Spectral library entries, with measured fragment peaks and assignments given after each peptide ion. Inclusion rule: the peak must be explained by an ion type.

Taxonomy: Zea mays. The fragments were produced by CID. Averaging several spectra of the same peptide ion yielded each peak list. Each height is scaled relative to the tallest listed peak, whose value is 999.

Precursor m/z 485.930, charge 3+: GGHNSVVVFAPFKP
-----
244.166 <209> y2
276.164 <213> int(FK)
373.218 <638> y3-H2O
435.166 <319> b5-H2O
444.256 <174> y8-NH3++
453.177 <402> b5
488.284 <816> y4
524.253 <220> a6
534.235 <785> b6-H2O
552.245 <817> b6
623.320 <204> a7
633.304 <167> b7-H2O
634.278 <314> b7-NH3
651.314 <999> b7
652.307 <461> b7 iso1
706.381 <815> y6
722.395 <80> a8
750.380 <312> b8
751.372 <141> b8 iso1
805.452 <200> y7
897.453 <127> b9
-----
Conf.: confident